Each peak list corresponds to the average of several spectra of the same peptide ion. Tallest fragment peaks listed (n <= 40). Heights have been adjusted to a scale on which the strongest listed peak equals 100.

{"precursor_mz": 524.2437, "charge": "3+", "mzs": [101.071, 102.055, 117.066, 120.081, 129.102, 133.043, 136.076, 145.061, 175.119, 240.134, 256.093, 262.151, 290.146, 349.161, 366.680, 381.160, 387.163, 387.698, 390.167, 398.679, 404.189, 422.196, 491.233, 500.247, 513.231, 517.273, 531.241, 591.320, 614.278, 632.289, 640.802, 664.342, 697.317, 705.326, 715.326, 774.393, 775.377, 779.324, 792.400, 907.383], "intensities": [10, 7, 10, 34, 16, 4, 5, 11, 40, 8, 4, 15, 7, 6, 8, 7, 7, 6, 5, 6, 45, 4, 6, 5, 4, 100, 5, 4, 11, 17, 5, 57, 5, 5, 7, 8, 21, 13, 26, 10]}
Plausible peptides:
  GSEKETM[Oxidation]QFLNDR: near certain, 99%
Formula: C64H103N19O25S | Bonds covered: 9 of 12
Marked peaks: 101.071 [immonium Q]; 102.055 [immonium E]; 117.066 [a2]; 120.081 [immonium F]; 145.061 [b2]; 175.119 [y1]; 256.093 [b3-H2O]; 290.146 [y2]; 381.160 [b7-H2O^2+]; 387.163 [y3-NH3]; 387.698 [y6-H2O^2+]; 390.167 [b7^2+]; 404.189 [y3]; 500.247 [y4-NH3]; 513.231 [b5-H2O]; 517.273 [y4]; 531.241 [b5]; 614.278 [b6-H2O]; 632.289 [b6]; 640.802 [y10-NH3^2+]; 664.342 [y5]; 705.326 [y11-NH3^2+]; 715.326 [b7-CH4SO]; 774.393 [y6-H2O]; 775.377 [y6-NH3]; 779.324 [b7]; 792.400 [y6]; 907.383 [b8]

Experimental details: Organism of origin: Homo sapiens. Peptides were fragmented with HCD.